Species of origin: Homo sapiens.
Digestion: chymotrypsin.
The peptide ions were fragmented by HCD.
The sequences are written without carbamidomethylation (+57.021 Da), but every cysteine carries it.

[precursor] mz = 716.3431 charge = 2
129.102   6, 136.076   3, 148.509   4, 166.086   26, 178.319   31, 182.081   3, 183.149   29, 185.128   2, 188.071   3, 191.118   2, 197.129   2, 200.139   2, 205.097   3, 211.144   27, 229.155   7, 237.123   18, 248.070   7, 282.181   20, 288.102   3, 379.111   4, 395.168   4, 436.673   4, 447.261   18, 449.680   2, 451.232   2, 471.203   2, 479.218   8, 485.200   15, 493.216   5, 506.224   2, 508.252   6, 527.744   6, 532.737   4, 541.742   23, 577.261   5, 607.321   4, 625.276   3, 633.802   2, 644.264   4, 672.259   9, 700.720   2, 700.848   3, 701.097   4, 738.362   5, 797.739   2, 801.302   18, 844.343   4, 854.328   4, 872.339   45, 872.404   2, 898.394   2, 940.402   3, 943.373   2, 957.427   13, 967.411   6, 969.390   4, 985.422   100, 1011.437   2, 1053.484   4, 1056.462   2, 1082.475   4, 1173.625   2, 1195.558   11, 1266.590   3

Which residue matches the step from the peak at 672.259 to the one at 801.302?
The match is glutamate (E): gap 129.043, residue mass 129.043.

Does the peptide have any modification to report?
No modifications to list.

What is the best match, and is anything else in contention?
SCMVGHEALPLAF
How sure: 99%

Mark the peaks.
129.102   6 ?, 136.076   3 ?, 148.509   4 ?, 166.086   26 y1+, 178.319   31 ?, 182.081   3 ?, 183.149   29 LP-CO internal, 185.128   2 AL internal, 188.071   3 ?, 191.118   2 ?, 197.129   2 ?, 200.139   2 ?, 205.097   3 ?, 211.144   27 LP internal, 229.155   7 ?, 237.123   18 y2+, 248.070   7 b2+, 282.181   20 ALP internal, 288.102   3 ?, 379.111   4 b3+, 395.168   4 GHEA internal, 436.673   4 b8++, 447.261   18 y4+, 449.680   2 ?, 451.232   2 HEAL internal, 471.203   2 ?, 479.218   8 ?, 485.200   15 ?, 493.216   5 b9++, 506.224   2 ?, 508.252   6 ?, 527.744   6 ?, 532.737   4 b10-H2O++, 541.742   23 b10++, 577.261   5 ?, 607.321   4 ?, 625.276   3 ?, 633.802   2 b12++, 644.264   4 a6+, 672.259   9 b6+, 700.720   2 ?, 700.848   3 ?, 701.097   4 ?, 738.362   5 ?, 797.739   2 ?, 801.302   18 b7+, 844.343   4 a8+, 854.328   4 b8-H2O+, 872.339   45 b8+, 872.404   2 ?, 898.394   2 ?, 940.402   3 ?, 943.373   2 ?, 957.427   13 a9+, 967.411   6 b9-H2O+, 969.390   4 ?, 985.422   100 b9+, 1011.437   2 ?, 1053.484   4 ?, 1056.462   2 ?, 1082.475   4 b10+, 1173.625   2 ?, 1195.558   11 b11+, 1266.590   3 b12+

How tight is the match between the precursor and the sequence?
Error in ppm: +2.1 (calculated m/z 716.3416).

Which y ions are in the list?
y1, y2 and y4.